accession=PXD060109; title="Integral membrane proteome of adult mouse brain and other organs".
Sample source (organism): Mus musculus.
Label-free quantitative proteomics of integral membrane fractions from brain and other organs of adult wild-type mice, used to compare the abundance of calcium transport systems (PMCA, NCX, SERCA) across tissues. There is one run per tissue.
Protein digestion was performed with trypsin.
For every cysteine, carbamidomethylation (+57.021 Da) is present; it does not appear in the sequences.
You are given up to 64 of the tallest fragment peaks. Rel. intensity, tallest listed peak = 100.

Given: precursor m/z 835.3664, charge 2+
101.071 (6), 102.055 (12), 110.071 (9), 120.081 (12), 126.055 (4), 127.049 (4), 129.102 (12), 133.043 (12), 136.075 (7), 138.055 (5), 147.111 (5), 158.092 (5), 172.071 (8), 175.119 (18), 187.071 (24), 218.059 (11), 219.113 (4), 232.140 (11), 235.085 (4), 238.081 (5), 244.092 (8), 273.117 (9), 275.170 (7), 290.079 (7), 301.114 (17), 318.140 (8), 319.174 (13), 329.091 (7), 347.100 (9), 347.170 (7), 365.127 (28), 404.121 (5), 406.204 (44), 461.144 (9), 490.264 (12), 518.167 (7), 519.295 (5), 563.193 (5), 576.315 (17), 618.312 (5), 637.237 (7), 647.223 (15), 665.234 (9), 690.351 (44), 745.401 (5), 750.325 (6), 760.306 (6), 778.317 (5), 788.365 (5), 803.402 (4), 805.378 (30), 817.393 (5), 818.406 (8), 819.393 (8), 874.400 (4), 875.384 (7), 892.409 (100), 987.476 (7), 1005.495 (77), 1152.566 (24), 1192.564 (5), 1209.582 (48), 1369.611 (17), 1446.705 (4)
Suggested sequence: GGGECGFLSDNGISSGR [99%]
PTMs: only the fixed ones; Formula: C66H104N22O27S; Monoisotopic mass: 1668.7162 Da; Error: +1.2 ppm; Share of listed intensity explained: 82%; Bond coverage: 13 of 16; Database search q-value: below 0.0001; From protein: C-type lectin domain family 2 member H (Clec2h, Q8C1T8); Protein positions: 175-191; Taxon: Mus musculus; Precursor neutral mass: 1668.718 Da; Residues whose order the peaks leave open: G12-I13
Labelled peaks: y9+ = 892.409, y10+ = 1005.495, y12+ = 1209.582, y7+ = 690.351, y4+ = 406.204, y8+ = 805.378, int(CGF) = 365.127, int(GE) = 187.071, y11+ = 1152.566, y1+ = 175.119, y13+ = 1369.611, b4+ = 301.114, y6+ = 576.315, b7-H2O+ = 647.223, y3+ = 319.174, immonium C(cam) = 133.043, immonium E = 102.055, immonium F = 120.081, int(CG) = 218.059, y2+ = 232.140, b7+ = 665.234, a4+ = 273.117, int(GEC) = 347.100, b5+ = 461.144, b3+ = 172.071, int(GGE) = 244.092, b6+ = 518.167, a7+ = 637.237, int(EC) = 290.079, int(GEC-H2O) = 329.091, y10-H2O+ = 987.476, y9-NH3+ = 875.384, a8+ = 750.325, b8-H2O+ = 760.306, b8+ = 778.317, int(GGEC) = 404.121, y12-NH3+ = 1192.564, y1-NH3+ = 158.092, y9-H2O+ = 874.400